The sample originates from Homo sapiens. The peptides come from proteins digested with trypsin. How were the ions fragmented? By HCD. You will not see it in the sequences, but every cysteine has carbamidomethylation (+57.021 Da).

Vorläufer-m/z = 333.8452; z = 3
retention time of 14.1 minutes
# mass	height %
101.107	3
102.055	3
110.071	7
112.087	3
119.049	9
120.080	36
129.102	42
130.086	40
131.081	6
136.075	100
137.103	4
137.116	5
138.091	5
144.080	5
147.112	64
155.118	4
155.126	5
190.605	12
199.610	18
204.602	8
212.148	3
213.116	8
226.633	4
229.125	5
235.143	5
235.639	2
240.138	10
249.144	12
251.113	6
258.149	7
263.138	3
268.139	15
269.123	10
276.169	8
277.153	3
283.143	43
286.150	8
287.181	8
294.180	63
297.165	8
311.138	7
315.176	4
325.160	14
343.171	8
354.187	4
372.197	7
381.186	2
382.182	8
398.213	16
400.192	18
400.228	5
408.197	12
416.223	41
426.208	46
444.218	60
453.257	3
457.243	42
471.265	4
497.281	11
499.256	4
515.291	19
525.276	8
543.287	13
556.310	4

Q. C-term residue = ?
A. The residue is lysine (K).

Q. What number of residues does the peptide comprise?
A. It has 8 residues.

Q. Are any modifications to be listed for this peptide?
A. The answer is no.

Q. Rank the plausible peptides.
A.
1) ERGTVYFK | 99%

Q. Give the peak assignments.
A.
m/z 147.11: y1+
m/z 294.18: y2+
m/z 457.24: y3+
m/z 229.13: y3++
m/z 556.31: y4+
m/z 286.15: b2+
m/z 343.17: b3+
m/z 444.22: b4+
m/z 543.29: b5+
m/z 129.10: y1-H2O+
m/z 130.09: y1-NH3+
m/z 276.17: y2-H2O+
m/z 277.15: y2-NH3+
m/z 268.14: b2-H2O+
m/z 269.12: b2-NH3+
m/z 325.16: b3-H2O+
m/z 426.21: b4-H2O+
m/z 525.28: b5-H2O+
m/z 102.06: a1+
m/z 315.18: a3+
m/z 416.22: a4+
m/z 515.29: a5+
m/z 235.14: int VY-CO
m/z 263.14: int VY
m/z 283.14: int YF-CO
m/z 311.14: int YF
m/z 101.11: imm K
m/z 112.09: imm R-NH3
m/z 120.08: imm F
m/z 136.08: imm Y

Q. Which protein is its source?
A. Peptidyl-prolyl cis-trans isomerase FKBP4 (FKBP4, Q02790), residues 275 to 282.

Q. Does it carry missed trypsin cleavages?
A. Number missed: 1, directly after R2.